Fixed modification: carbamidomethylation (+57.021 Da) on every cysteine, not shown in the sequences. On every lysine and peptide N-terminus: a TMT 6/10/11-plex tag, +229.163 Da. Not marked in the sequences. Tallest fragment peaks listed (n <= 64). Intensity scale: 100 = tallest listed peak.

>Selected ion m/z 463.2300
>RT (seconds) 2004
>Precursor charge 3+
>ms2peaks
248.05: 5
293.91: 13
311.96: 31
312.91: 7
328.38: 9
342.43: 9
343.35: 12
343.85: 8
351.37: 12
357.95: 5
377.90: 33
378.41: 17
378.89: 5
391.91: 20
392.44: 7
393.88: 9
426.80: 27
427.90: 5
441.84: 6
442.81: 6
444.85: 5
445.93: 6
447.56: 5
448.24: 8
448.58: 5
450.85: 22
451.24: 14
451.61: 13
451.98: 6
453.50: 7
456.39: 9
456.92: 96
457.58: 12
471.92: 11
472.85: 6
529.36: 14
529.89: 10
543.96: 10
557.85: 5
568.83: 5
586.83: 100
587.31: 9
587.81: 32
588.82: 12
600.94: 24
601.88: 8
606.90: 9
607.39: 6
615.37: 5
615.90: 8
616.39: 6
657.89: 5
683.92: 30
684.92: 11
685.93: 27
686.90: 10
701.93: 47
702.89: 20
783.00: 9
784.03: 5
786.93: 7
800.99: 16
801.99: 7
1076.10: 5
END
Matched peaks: 311.96 is y(2) +HR, 426.80 is y(3) +D, 586.83 is y(4) +C, 685.93 is y(5) +V, 343.35 is y(5) 2+, 786.93 is y(6) +T, 393.88 is y(6) 2+, 357.95 is b(1) +Q, 543.96 is b(2) +W, 600.94 is b(3) +G, 701.93 is b(4) +T, 351.37 is b(4) 2+, 800.99 is b(5) +V, 1076.10 is b(7) +CD, 606.90 is b(8) 2+ +H, 568.83 is y(4)-H2O, 683.92 is b(4)-H2O, 342.43 is b(4)-H2O 2+, 783.00 is b(5)-H2O, 391.91 is b(5)-H2O 2+, 471.92 is b(6)-H2O 2+, 529.36 is b(7)-H2O 2+, 293.91 is y(4) 2+ or y(2)-H2O, 456.92 is precursor-H2O 3+, 427.90 is y(3) isotope, 601.88 is b(3) isotope, 684.92 is b(4)-H2O isotope, 686.90 is y(5) isotope, 702.89 is b(4) isotope, 784.03 is b(5)-H2O isotope, 801.99 is b(5) isotope
Possible peptides:
  QWGTVCDHR - 0.98
Modified residues: only the fixed ones | Formula: C56[13C]4H91N18[15N]O17S | Precursor error: +1.2 ppm | Bond coverage: 8 of 8 | Protein: Lysyl oxidase homolog 4 (LOXL4, Q96JB6) | Order taken from the database: none

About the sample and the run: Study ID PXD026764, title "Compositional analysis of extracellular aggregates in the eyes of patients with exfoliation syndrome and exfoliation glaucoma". Sampled organism(s): Homo sapiens. Experimental condition: material: lens capsule; fraction: 21% acetonitrile elution step. The protease here was trypsin. Measured on Orbitrap Fusion (CID). Fragments were measured at unit resolution, so match them within 0.5 m/z.